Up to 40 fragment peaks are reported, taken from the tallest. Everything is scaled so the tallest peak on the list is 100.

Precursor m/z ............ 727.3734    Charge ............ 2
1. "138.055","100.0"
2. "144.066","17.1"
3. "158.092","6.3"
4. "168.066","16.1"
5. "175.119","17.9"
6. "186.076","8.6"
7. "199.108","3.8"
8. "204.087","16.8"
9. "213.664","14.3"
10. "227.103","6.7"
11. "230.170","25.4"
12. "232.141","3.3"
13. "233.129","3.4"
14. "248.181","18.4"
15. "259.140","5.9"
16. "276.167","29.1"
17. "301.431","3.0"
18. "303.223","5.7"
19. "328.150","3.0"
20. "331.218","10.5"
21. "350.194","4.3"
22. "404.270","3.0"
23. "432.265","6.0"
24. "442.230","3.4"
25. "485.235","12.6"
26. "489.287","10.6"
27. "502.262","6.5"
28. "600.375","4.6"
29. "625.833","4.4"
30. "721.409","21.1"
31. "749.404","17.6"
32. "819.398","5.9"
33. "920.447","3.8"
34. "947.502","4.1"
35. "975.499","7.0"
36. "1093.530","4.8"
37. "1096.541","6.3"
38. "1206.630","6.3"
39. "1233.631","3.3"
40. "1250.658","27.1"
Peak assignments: 175.119 -> y1, 276.167 -> y2, 502.262 -> y4, 819.398 -> y7, 920.447 -> y8, 331.218 -> b1, 432.265 -> b2, 489.287 -> b3, 749.404 -> b5, 975.499 -> b7, 158.092 -> y1-NH3, 259.140 -> y2-NH3, 485.235 -> y4-NH3, 303.223 -> a1, 404.270 -> a2, 721.409 -> a5, 947.502 -> a7, 138.055 -> HexNAc fragment oxonium, 144.066 -> HexNAc fragment oxonium, 168.066 -> HexNAc-2H2O oxonium, 186.076 -> HexNAc-H2O oxonium, 204.087 -> HexNAc oxonium, 625.833 -> Y0^2, 1250.658 -> Y0, 199.108 -> int. PE-CO, 227.103 -> int. PE, 328.150 -> int. PET, 230.170 -> whole tag
Likeliest peptide: (tmt)-TTGPYPETR with O-linked sugar of composition HexNAc1 (+203.079 Da) (unlocalised) [90%]
Neutral mass: 1452.732 Da

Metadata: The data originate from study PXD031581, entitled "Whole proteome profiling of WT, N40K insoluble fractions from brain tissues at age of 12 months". The analysed material came from Mus musculus. Recorded for this sample: run type: fraction series; material: hippocampus; time: 12 months of age; extract: RIPA-insoluble fraction (8 M urea, 2% SDS); tmt mix: wild type and N40K transgenic; fraction: 25. The peptides result from digestion with trypsin. Instrument: Q Exactive HF, HCD.